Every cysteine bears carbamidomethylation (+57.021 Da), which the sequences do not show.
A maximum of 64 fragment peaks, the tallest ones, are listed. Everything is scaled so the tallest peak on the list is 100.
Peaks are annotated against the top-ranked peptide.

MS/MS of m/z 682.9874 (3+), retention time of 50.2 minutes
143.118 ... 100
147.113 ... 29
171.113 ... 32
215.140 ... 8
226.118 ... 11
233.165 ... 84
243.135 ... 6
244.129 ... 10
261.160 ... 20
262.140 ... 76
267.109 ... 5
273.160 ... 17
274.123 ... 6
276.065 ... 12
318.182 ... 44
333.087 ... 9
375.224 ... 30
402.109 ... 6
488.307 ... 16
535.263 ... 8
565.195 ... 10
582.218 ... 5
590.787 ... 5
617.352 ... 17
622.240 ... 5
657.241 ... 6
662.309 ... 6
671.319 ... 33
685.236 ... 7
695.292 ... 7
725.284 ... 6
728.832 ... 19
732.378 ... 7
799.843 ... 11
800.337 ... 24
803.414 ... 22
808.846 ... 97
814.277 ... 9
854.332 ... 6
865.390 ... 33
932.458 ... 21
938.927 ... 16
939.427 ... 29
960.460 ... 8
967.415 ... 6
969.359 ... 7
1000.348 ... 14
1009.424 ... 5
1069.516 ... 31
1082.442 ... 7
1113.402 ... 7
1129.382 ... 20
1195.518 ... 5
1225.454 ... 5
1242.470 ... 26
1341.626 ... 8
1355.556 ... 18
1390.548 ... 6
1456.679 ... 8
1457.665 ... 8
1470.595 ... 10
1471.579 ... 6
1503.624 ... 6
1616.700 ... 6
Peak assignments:
147.113	y(1)
262.140	y(2)
375.224	y(3)
488.307	y(4)
617.352	y(5)
732.378	y(6)
803.414	y(7)
932.458	y(8)
1069.516	y(9)
535.263	y(9)^2
1341.626	y(12)
671.319	y(12)^2
728.832	y(13)^2
1616.700	y(14)
808.846	y(14)^2
865.390	y(15)^2
938.927	y(16)^2
171.113	b(2)
318.182	b(3)
244.129	y(2)-H2O
662.309	y(12)-H2O^2
799.843	y(14)-H2O^2
800.337	y(14)-NH3^2
143.118	a(2)
215.140	internal-EL-CO
233.165	internal-IF-CO
243.135	internal-EL
261.160	internal-IF
267.109	internal-HE
274.123	internal-IC
276.065	internal-CD
333.087	internal-CDG
939.427	y(16)^2 13C
Peptide candidates: {"GIFICDGSQHEADELIDK": "99%"}
Chemical formula: C87H135N23O32S
Mass error: +1.9 ppm
Matched intensity: 76%
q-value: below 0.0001

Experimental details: The sample was digested using trypsin. MS2 fragmentation method: HCD.